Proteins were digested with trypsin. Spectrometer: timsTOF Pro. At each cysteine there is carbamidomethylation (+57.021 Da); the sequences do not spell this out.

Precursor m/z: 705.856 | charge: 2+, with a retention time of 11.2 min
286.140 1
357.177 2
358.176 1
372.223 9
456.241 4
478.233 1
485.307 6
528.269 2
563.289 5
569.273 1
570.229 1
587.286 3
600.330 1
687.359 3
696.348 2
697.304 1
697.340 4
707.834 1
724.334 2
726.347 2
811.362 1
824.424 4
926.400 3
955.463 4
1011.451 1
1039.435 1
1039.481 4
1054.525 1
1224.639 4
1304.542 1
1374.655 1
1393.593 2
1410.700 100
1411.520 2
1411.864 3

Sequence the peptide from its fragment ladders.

For precursor m/z 705.856 and charge 2+: neutral mass 1409.697 Da.

The y-ion series, read from the C-terminus, with a start of 19.018 (water plus a proton):
y? 372.223: +353.205 = a gap, not read here
y? 485.307: +113.084 = L/I
y? 600.330: +115.023 = D
y? 687.359: +87.029 = S
y? 824.424: +137.065 = H
y? 955.463: +131.039 = M
y? 1054.525: +99.062 = V
y? 1224.639: +170.114 = a gap that fits A + V, or G + L/I (order open)
Mass difference, last y ion to MH+: 186.07 = a gap that fits W, or A + D, or E + G (order open)

b ladder, starting at 1.007 for a proton, read from the N-terminus:
b? 286.140: +285.133 = a gap that fits E + R, or V + W (order open)
b? 357.177: +71.037 = A
b? 456.241: +99.064 = V
b? 587.286: +131.045 = M
b? 724.334: +137.048 = H
b? 811.362: +87.028 = S
b? 926.400: +115.038 = D
b? 1039.481: +113.081 = L/I
The gap from the last b ion to the whole peptide (MH+, less water) is 353.21, which corresponds to a gap, not read here

The complement of y 1224.639 lies 99.07 from b 286.140: V

Putting the steps together: (186.07 Da)VAVMHSDL(353.205 Da). This is not a full sequence. Each L may be isoleucine.

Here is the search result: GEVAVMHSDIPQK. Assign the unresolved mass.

186.07 Da is GE, whose residues add up to 186.064.
353.205 Da is PQK, whose residues add up to 353.206.
The whole peptide comes to 1409.697 Da, against 1409.697 measured.

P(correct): 99%
Explained peaks: {"1410.700": "p+", "372.223": "y3+", "485.307": "y4+", "563.289": "y10++", "1039.481": "b10+", "697.340": "p-NH3++", "1224.639": "y11+", "456.241": "b5+", "955.463": "y8+", "824.424": "y7+", "926.400": "b9+", "687.359": "y6+", "587.286": "b6+", "357.177": "b4+", "696.348": "a7+", "724.334": "b7+", "1054.525": "y9+", "600.330": "y5+", "286.140": "b3+", "811.362": "b8+", "569.273": "b6-H2O+", "478.233": "y8++"}